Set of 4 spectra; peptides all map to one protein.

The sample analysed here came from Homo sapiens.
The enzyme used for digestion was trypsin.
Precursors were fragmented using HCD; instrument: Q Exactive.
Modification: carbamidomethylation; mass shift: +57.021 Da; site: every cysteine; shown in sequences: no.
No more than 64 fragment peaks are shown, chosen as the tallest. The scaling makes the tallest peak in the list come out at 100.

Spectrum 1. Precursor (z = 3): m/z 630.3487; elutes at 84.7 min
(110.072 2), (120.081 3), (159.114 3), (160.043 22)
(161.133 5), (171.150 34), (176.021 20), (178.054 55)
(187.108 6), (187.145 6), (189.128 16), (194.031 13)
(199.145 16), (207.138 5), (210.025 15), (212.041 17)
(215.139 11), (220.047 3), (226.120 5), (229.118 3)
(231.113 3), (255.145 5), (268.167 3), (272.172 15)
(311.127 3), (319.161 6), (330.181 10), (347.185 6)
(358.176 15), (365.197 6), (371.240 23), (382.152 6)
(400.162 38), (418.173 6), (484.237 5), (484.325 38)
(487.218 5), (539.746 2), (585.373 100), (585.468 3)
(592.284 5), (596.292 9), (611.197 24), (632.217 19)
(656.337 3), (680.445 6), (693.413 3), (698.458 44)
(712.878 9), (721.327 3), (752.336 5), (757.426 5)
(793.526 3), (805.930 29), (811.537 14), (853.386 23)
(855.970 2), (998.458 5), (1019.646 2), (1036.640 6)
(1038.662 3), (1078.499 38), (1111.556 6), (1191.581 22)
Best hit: (-17.03)-QFVEQHTPQLLTLVPR
Probability correct: 0.99
Identified fragments:
m/z 272.172: y2
m/z 371.240: y3
m/z 484.325: y4
m/z 585.373: y5
m/z 698.458: y6
m/z 811.537: y7
m/z 1036.640: y9
m/z 358.176: b3
m/z 487.218: b4
m/z 752.336: b6
m/z 853.386: b7
m/z 1078.499: b9
m/z 539.746: b9++
m/z 1191.581: b10
m/z 596.292: b10++
m/z 255.145: y2-NH3
m/z 680.445: y6-H2O
m/z 793.526: y7-H2O
m/z 757.426: y13-H2O++
m/z 231.113: a2
m/z 330.181: a3
m/z 187.145: internal LT-CO
m/z 215.139: internal LT
m/z 226.120: internal PQ
m/z 229.118: internal VE
m/z 110.072: imm H
m/z 120.081: imm F

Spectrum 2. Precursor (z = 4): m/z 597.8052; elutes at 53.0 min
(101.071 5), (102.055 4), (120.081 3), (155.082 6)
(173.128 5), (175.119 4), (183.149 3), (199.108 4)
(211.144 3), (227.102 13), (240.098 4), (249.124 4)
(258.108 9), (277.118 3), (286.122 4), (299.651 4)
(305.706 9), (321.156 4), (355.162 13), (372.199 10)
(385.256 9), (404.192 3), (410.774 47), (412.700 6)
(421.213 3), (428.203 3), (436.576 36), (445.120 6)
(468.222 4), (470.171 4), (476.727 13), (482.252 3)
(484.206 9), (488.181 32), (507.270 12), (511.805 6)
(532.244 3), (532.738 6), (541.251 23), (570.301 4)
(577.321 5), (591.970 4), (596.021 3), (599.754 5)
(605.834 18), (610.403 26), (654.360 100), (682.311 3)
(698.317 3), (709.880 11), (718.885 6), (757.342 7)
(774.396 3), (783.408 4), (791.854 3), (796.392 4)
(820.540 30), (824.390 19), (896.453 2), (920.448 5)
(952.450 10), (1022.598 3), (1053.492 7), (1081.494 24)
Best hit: SRQPEPEQEPGMSDPLPKPLR
Probability correct: 0.99
Identified fragments:
m/z 175.119: y1
m/z 385.256: y3
m/z 610.403: y5
m/z 305.706: y5++
m/z 820.540: y7
m/z 410.774: y7++
m/z 1022.598: y9
m/z 511.805: y9++
m/z 577.321: y10++
m/z 605.834: y11++
m/z 654.360: y12++
m/z 436.576: y12+++
m/z 718.885: y13++
m/z 372.199: b3
m/z 299.651: b5++
m/z 824.390: b7
m/z 412.700: b7++
m/z 952.450: b8
m/z 476.727: b8++
m/z 1081.494: b9
m/z 541.251: b9++
m/z 709.880: y13-H2O++
m/z 774.396: y14-NH3++
m/z 532.244: b9-H2O++
m/z 532.738: b9-NH3++
m/z 796.392: a7
m/z 1053.492: a9
m/z 155.082: internal PG
m/z 183.149: internal PL-CO
m/z 199.108: internal PE-CO
m/z 211.144: internal PL
m/z 227.102: internal PE
m/z 240.098: internal EQ-H2O
m/z 258.108: internal EQ
m/z 286.122: internal PGM
m/z 355.162: internal QPE
m/z 484.206: internal EPEQ
m/z 488.181: internal PGMSD
m/z 101.071: imm Q
m/z 102.055: imm E

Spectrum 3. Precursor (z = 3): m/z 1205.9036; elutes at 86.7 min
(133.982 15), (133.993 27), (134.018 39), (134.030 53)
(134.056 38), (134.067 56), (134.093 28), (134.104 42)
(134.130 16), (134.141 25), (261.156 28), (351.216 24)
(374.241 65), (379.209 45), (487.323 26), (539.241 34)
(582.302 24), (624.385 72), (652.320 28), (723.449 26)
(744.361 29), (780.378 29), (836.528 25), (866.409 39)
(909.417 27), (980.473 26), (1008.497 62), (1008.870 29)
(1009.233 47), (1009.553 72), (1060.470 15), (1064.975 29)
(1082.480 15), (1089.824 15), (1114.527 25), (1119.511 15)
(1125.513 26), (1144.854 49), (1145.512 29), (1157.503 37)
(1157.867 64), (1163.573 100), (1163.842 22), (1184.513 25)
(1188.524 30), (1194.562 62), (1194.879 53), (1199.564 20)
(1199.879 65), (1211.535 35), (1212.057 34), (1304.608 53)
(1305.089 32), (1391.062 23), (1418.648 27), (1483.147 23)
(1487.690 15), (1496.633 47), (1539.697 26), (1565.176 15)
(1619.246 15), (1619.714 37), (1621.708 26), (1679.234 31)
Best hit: ALGHCLQEVWGHVGADDLCQECEDIVHILNK
Probability correct: 0.99
Identified fragments:
m/z 261.156: y2
m/z 374.241: y3
m/z 487.323: y4
m/z 624.385: y5
m/z 723.449: y6
m/z 836.528: y7
m/z 1064.975: y18++
m/z 1114.527: y19++
m/z 1304.608: y22++
m/z 1418.648: y24++
m/z 1619.246: y27++
m/z 1125.513: y28+++
m/z 379.209: b4
m/z 539.241: b5
m/z 652.320: b6
m/z 780.378: b7
m/z 909.417: b8
m/z 1008.497: b9
m/z 1194.562: b10
m/z 744.361: b13++
m/z 1188.524: b21++
m/z 1496.633: b26++
m/z 1565.176: b27++
m/z 1621.708: b28++
m/z 1679.234: y28-NH3++
m/z 1199.879: p-H2O+++

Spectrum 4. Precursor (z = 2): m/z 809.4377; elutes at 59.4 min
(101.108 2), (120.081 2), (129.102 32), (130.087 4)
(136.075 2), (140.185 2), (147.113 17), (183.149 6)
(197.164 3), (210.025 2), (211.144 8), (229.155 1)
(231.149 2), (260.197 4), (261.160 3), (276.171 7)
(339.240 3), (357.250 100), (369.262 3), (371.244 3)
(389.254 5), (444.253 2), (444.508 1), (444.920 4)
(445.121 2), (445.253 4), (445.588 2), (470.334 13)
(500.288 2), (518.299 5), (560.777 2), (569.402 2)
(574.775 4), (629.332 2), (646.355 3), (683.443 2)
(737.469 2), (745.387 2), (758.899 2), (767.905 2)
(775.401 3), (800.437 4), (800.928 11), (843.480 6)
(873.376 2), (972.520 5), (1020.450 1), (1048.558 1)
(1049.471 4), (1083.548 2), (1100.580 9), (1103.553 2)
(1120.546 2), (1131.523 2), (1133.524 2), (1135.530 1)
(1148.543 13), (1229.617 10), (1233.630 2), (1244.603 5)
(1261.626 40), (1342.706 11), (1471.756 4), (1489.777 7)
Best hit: KFLEQECNVLPLK
Probability correct: 0.99
Identified fragments:
m/z 147.113: y1
m/z 260.197: y2
m/z 357.250: y3
m/z 470.334: y4
m/z 569.402: y5
m/z 683.443: y6
m/z 843.480: y7
m/z 972.520: y8
m/z 1100.580: y9
m/z 1229.617: y10
m/z 1342.706: y11
m/z 1489.777: y12
m/z 745.387: y12++
m/z 276.171: b2
m/z 389.254: b3
m/z 518.299: b4
m/z 646.355: b5
m/z 775.401: b6
m/z 1049.471: b8
m/z 1148.543: b9
m/z 574.775: b9++
m/z 1261.626: b10
m/z 1471.756: b12
m/z 129.102: y1-H2O
m/z 130.087: y1-NH3
m/z 339.240: y3-H2O
m/z 1083.548: y9-NH3
m/z 371.244: b3-H2O
m/z 500.288: b4-H2O
m/z 629.332: b5-NH3
m/z 1131.523: b9-NH3
m/z 1244.603: b10-NH3
m/z 101.108: a1
m/z 1120.546: a9
m/z 1233.630: a10
m/z 800.437: p-H2O++
m/z 800.928: p-NH3++
m/z 183.149: internal LP-CO
m/z 211.144: internal LP
m/z 261.160: internal FL
m/z 120.081: imm F

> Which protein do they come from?
Pulmonary surfactant-associated protein B (SFTPB, P07988).

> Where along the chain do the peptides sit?
ALGHCLQEVWGHVGADDLCQECEDIVHILNK (51-81), KFLEQECNVLPLK (94-106), SRQPEPEQEPGMSDPLPKPLR (145-165), QFVEQHTPQLLTLVPR (337-352).

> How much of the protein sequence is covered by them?
Coverage: 81 of 381 residues, 21%.